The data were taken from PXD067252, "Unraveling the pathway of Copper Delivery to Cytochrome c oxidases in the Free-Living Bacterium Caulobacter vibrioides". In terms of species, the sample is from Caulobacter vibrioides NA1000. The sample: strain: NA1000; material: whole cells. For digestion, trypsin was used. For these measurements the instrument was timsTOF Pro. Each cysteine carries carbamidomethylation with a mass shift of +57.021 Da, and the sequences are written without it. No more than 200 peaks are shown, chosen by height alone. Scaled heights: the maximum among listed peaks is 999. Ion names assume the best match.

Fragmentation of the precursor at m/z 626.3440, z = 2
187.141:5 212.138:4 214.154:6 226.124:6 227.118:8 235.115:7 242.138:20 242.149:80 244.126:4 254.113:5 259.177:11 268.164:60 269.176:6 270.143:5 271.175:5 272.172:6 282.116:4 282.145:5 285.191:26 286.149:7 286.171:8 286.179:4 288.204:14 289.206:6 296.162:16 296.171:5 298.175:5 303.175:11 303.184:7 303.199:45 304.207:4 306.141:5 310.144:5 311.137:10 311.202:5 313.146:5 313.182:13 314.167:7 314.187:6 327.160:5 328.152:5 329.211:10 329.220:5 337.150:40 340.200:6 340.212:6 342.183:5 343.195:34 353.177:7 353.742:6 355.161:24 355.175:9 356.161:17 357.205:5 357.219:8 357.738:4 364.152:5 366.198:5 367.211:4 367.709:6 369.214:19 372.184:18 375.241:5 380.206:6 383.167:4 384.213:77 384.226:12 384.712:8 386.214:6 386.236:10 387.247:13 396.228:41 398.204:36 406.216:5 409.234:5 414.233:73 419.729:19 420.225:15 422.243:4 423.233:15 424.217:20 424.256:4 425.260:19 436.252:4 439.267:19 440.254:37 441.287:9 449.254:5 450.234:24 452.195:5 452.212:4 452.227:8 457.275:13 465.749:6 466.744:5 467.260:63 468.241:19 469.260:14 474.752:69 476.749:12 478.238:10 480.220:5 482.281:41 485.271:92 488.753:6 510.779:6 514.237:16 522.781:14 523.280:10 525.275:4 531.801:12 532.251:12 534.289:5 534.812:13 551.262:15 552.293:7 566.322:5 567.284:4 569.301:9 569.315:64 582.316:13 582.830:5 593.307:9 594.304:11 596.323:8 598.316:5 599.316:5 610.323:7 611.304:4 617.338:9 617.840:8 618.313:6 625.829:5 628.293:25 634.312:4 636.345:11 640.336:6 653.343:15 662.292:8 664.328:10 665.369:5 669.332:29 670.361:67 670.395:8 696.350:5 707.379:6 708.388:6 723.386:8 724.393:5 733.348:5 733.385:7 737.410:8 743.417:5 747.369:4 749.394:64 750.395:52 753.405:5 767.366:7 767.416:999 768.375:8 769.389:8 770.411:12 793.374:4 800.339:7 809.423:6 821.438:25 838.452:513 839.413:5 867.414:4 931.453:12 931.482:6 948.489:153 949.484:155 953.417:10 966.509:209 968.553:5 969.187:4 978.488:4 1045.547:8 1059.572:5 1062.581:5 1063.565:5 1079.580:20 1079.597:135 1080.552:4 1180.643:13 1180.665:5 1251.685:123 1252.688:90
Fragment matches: y2 +IR = 288.204, y3 +H = 425.260, y4 +G = 482.281, y5 +S = 569.315, y6 +T = 670.361, y7 +P = 767.416, y7(2+) = 384.213, y8 +A = 838.452, y8(2+) = 419.729, y9 +Q = 966.509, y10 +L = 1079.597, y11 +T = 1180.643, b3 +ATL = 286.179, b4 +Q = 414.233, b5 +A = 485.271, b8 +PTS = 770.411, y2-NH3 = 271.175, y5-NH3 = 552.293, y6-NH3 = 653.343, y9-H2O = 948.489, y9-NH3 = 949.484, y9-H2O(2+) = 474.752, b3-H2O = 268.164, b4-H2O = 396.228, b5-H2O = 467.260, b5-NH3 = 468.241, b7-H2O = 665.369, b9-H2O = 809.423, a4 = 386.236, a5 = 457.275, parent-H2O(2+) = 617.338, parent = 1251.685, int(LQ-CO) = 214.154, int(LQ) = 242.149, int(APT) = 270.143, int(TLQ) = 343.195, int(TSGH) = 383.167, int(QAPT) = 398.204, int(PTSGH) = 480.220, int(PTSGHI) = 593.307, y2 isotope = 289.206, y7(2+) isotope = 384.712, parent-H2O(2+) isotope = 617.840, parent isotope = 1252.688
Likeliest peptide: ATLQAPTSGHIR
Confidence in the match: secure
Other possibilities: none in contention
Modifications: none
Mass error: +0.3 ppm
Share of listed intensity explained: 71%
Bonds covered: 10 of 11
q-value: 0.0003
From protein: ABC transporter ATP-binding protein (CCNA_03681, A0A0H3CDR3)
Residues: 48-59
Taxon: Caulobacter vibrioides
Cleavage: one end was not made by the enzyme